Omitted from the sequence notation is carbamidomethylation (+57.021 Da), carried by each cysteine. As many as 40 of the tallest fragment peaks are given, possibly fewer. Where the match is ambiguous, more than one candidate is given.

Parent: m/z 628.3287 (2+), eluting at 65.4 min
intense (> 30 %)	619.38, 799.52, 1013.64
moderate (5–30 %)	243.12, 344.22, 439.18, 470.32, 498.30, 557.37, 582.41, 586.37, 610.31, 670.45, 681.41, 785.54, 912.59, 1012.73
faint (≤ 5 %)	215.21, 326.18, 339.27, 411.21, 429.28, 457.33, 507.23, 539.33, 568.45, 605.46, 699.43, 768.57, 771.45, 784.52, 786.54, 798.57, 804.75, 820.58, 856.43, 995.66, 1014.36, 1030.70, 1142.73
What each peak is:
470.32	y4
557.37	y5 +S
670.45	y6 +I
799.52	y7 +E
912.59	y8 +I
1013.64	y9 +T
1142.73	y10 +E
243.12	b2 +IE
344.22	b3 +T
457.33	b4 +I
586.37	b5 +E
699.43	b6 +I
786.54	b7 +S
1030.70	b9 +ED
539.33	y5-H2O
995.66	y9-H2O
498.30	y9-H2O++
326.18	b3-H2O
568.45	b5-H2O
681.41	b6-H2O
768.57	b7-H2O
215.21	a2
429.28	a4
619.38	precursor-H2O++
Sequence: IETIEISEDAK[Label:13C(6)15N(2)]
Conf.: 0.99
Mods: a heavy SILAC label on K11
Theoretical neutral mass: 1254.6435 Da
Mass error: -0.5 ppm
Matched intensity: 81%
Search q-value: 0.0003
Observed mass: 1254.643 Da

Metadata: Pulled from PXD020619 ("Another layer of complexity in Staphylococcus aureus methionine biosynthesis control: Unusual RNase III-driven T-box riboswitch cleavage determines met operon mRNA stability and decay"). This one is from Staphylococcus aureus subsp. aureus str. Newman. The protease here was trypsin. The fragmentation method was CID. Fragment m/z values are accurate only to about 0.5.